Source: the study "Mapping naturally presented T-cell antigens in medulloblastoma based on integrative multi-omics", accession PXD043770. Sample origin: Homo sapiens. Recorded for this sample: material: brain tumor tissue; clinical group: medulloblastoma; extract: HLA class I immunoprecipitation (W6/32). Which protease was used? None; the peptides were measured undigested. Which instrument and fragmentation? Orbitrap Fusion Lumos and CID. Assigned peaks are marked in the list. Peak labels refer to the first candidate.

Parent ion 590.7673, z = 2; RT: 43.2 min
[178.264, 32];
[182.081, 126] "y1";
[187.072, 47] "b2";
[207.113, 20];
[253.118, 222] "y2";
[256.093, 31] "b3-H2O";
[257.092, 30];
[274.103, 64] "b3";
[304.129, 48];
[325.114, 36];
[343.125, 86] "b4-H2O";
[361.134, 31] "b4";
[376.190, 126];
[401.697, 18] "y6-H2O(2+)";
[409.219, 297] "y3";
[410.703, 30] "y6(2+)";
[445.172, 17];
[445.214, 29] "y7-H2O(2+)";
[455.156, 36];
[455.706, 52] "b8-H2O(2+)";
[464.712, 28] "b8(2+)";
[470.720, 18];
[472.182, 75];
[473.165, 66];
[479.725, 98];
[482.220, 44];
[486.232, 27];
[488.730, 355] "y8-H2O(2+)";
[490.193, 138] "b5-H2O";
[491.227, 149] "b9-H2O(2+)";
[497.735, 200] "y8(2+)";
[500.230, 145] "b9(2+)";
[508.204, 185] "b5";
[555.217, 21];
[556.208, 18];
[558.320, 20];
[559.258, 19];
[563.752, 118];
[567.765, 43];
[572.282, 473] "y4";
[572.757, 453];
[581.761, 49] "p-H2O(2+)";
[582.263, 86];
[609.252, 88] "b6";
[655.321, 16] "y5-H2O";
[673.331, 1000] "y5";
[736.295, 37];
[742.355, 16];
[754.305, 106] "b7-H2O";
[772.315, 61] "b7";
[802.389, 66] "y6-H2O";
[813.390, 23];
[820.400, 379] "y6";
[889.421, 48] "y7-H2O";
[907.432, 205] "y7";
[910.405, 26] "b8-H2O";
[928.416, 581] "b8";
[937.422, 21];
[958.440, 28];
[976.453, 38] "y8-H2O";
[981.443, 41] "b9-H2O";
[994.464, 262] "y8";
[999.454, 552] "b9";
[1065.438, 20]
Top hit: GESSFTYRAY [99%]
Elemental formula: C53H73N13O18 | Matched intensity: 80% | Bonds covered: 8 of 9 | Protein: Protein SCAF11 (SCAF11, Q99590) | Organism: Homo sapiens | Observed mass: 1179.520 Da | Stretches of unproven order: G1-E2